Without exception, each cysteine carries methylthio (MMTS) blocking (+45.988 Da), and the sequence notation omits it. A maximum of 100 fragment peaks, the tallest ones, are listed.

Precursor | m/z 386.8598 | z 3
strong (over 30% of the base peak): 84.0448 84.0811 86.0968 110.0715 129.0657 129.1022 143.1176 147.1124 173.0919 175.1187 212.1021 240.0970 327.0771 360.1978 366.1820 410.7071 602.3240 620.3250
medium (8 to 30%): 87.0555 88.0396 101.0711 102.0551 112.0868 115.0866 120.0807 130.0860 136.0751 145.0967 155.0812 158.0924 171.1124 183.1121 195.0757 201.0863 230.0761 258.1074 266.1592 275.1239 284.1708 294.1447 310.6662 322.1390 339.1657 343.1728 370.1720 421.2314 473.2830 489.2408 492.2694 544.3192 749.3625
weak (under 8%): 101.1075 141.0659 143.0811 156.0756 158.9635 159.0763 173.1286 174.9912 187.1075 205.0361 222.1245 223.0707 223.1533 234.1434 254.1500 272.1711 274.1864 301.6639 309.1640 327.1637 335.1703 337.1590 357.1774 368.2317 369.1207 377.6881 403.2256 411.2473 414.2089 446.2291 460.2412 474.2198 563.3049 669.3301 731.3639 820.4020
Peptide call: (pyro)-QQVAEGAAHHK (99%)
Modifications: cyclisation to pyroglutamate on the N-terminus
Chemical formula: C49H75N17O16
Monoisotopic mass: 1157.5578 Da
Mass error: -0.2 ppm
Explained intensity: 48%
Backbone bonds with an ion: 9 of 10
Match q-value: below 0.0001
Protein: Myo-inositol transporter 2 (ITR2, P30606)
Residues: 587-597
Precursor neutral mass: 1157.558 Da
Explained peaks: 147.1124 y1 +K | 284.1708 y2 +H | 421.2314 y3 +H | 492.2694 y4 +A | 563.3049 y5 +A | 620.3250 y6 +G | 310.6662 y6++ | 749.3625 y7 +E | 820.4020 y8 +A | 410.7071 y8++ | 460.2412 y9++ +V | 240.0970 b2 +(pyro)-QQ | 339.1657 b3 +V | 129.1022 y1-H2O | 130.0860 y1-NH3 | 266.1592 y2-H2O | 731.3639 y7-H2O | 366.1820 y7-H2O++ | 223.0707 b2-NH3 | 322.1390 b3-NH3 | 84.0448 a1 | 212.1021 a2 | 258.1074 int AEG | 337.1590 int GAAH | 357.1774 int VAEG | 84.0811 Imm-K-NH3 | 101.0711 Imm-Q | 101.1075 Imm-K | 102.0551 Imm-E | 110.0715 Imm-H

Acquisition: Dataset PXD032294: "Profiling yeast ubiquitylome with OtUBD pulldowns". The sample derives from Saccharomyces cerevisiae. Sample conditions: material: whole cell lysate, affinity pulldown eluate; medium: YPD; time: mid-exponential phase. Proteins were subjected to digestion with trypsin. Data acquired on Q Exactive.